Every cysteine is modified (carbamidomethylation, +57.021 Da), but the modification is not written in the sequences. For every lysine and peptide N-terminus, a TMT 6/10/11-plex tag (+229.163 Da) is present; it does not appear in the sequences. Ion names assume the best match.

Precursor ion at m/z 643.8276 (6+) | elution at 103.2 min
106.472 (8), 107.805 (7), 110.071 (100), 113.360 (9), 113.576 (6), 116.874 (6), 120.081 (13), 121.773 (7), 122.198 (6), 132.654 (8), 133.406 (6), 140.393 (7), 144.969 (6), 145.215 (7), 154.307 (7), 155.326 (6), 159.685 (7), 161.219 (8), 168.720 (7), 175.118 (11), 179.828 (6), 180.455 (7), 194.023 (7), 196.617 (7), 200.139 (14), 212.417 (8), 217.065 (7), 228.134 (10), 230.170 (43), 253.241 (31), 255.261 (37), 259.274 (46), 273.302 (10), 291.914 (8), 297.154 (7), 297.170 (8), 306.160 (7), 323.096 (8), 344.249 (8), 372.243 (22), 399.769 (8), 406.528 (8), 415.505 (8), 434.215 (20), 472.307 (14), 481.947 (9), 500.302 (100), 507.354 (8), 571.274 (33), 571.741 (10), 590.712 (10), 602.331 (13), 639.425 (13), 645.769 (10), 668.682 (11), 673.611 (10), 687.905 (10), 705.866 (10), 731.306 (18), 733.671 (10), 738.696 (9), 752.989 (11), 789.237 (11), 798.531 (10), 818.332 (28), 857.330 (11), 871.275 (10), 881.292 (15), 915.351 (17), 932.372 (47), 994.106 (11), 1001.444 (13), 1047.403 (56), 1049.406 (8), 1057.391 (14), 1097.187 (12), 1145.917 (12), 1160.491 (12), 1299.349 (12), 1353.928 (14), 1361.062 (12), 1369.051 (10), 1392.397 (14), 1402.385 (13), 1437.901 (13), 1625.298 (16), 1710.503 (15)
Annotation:
y1 +R 175.12
y2 +M 306.16
y3 +Q 434.22
y4 +H 571.27
y5 +C 731.31
y6 +S 818.33
y7 +N 932.37
y8 +D 1047.40
y9 +L 1160.49
b2 +AA 372.24
b3 +Q 500.30
y7-NH3 915.35
y9-H2O²⁺ 571.74
a2 344.25
a3 472.31
int. EKD 602.33
imm H 110.07
imm F 120.08
whole tag 230.17
Rank 1: AAQHELEKDEGDKFNALNLDNSCHQMR (highly likely)
Elemental formula: C154[13C]12H264N45[15N]3O53S2
Calculated mass: 3856.9193 Da
Mass error: +0.7 ppm
Matched intensity: 44%
Bond coverage: 11 of 26
Taxon: Mytilus galloprovincialis
Residues whose order the peaks leave open: A1-A2, H4-N18

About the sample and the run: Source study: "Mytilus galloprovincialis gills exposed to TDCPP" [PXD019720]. Biological source: Mytilus galloprovincialis. Recorded for this sample: run type: fraction series; material: gills; mixed conditions: control, solvent control (acetone) and TDCPP 10 µg/L at 7 and 28 days; extract: high pH reversed-phase peptide fraction; fraction: fraction 6. Peptides were produced with trypsin as the protease. The instrument was LTQ Orbitrap Elite.